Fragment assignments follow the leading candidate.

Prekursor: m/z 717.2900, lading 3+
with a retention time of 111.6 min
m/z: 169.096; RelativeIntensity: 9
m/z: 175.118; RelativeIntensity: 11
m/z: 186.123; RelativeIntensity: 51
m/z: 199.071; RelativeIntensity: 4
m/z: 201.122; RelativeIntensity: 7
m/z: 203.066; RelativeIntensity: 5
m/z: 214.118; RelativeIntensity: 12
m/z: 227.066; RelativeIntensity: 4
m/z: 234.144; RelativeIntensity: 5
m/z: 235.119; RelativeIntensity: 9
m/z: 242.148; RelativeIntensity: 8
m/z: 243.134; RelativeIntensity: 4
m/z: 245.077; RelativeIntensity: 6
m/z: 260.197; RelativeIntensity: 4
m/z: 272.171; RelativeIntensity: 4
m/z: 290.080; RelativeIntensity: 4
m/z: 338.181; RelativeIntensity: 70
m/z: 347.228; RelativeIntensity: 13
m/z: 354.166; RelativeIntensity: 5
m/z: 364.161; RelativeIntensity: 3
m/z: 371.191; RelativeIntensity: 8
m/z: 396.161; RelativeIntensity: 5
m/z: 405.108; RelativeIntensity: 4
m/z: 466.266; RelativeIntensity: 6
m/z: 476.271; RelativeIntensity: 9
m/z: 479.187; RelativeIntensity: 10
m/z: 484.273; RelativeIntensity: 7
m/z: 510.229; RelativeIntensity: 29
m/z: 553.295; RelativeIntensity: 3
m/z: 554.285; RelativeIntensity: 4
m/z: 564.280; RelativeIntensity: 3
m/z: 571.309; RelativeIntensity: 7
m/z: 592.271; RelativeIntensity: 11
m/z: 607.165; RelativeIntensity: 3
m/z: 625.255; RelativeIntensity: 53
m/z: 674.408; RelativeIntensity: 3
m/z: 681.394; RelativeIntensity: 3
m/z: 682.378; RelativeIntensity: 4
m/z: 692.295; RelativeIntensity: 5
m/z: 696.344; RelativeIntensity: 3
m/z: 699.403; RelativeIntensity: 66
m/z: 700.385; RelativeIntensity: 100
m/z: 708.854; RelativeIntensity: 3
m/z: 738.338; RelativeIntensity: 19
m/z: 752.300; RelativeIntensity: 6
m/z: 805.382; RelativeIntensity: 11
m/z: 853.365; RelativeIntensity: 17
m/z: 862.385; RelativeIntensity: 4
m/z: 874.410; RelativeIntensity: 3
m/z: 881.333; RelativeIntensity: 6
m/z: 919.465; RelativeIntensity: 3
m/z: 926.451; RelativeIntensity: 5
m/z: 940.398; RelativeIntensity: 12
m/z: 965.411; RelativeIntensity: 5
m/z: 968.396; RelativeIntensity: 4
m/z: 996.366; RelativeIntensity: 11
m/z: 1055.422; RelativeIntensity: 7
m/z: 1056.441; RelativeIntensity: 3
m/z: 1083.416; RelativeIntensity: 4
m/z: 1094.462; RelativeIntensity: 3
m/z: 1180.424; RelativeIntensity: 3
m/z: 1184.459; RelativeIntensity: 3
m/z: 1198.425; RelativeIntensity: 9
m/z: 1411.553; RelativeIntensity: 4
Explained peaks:
y1: 175.12
y2: 338.18
y4: 510.23
y5: 625.26
y6: 738.34
y7: 853.37
y8: 940.40
y9: 1055.42
y10: 1184.46
b2: 214.12
b6: 692.30
b7: 805.38
b8: 965.41
b9: 1094.46
a2: 186.12
int. DS: 203.07
int. ED-H2O: 227.07
int. PH: 235.12
int. ED: 245.08
int. C(+57.02)E: 290.08
int. PHE: 364.16
int. C(+57.02)ED: 405.11
int. PHED: 479.19
int. PHEDI: 592.27
int. PHEDIC(+57.02): 752.30
First choice: NVPHEDIC(+57.02)EDSDIDGDYR selected as M+1
Conf.: 90%
Other candidates: nothing close
Modifications: carbamidomethylation on C8
Monoisotopic mass: 2147.8702 Da
Bonds covered: 12 of 17
From protein: Importin subunit alpha-3 (KPNA4, O00629)
Position in protein: 50-67

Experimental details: Organism(s): Homo sapiens. Sample details: material: glioblastoma cell line cells. The fragments were produced by HCD.